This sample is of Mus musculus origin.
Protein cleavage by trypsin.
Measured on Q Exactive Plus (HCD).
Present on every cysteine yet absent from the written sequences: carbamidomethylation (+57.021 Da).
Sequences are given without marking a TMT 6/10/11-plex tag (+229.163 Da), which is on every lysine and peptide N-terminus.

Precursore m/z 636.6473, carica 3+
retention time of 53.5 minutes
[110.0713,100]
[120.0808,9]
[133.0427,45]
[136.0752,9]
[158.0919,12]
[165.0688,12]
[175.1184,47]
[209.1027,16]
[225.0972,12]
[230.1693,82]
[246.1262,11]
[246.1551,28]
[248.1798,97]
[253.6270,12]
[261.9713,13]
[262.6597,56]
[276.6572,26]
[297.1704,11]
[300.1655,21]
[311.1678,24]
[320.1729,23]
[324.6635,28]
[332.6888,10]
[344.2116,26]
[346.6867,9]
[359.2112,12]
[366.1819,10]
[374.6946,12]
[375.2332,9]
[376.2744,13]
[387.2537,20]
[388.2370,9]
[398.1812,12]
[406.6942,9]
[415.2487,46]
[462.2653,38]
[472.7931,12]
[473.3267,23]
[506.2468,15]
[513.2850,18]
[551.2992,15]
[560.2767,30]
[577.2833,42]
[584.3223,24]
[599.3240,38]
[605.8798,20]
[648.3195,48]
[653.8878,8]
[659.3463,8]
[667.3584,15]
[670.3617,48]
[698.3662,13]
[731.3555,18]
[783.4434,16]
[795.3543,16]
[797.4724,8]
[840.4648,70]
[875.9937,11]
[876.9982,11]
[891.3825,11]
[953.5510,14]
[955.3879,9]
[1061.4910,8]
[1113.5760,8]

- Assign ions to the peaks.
  175.1184 = y1 +R; 375.2332 = y3 +LS; 462.2653 = y4 +S; 599.3240 = y5 +H; 300.1655 = y5²⁺; 670.3617 = y6 +A; 783.4434 = y7 +L; 840.4648 = y8 +G; 953.5510 = y9 +L; 1113.5760 = y10 +C; 359.2112 = b1 +E; 506.2468 = b2 +M[Oxidation]; 577.2833 = b3 +A; 648.3195 = b4 +A; 795.3543 = b5 +M[Oxidation]; 955.3879 = b6 +C; 158.0919 = y1-NH3; 513.2850 = b3-CH4SO; 584.3223 = b4-CH4SO; 731.3555 = b5-CH4SO; 891.3825 = b6-CH4SO; 1061.4910 = b8-CH4SO; 110.0713 = imm(H); 133.0427 = imm(C(cam)); 230.1693 = whole tag

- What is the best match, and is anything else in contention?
  EM[Oxidation]AAM[Oxidation]CLGLAHSLSR
Est. probability: 99%

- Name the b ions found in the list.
  b1, b2, b3, b4, b5 and b6.

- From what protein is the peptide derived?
  Nucleolar protein 58 (Nop58, Q6DFW4), residues 134 to 148.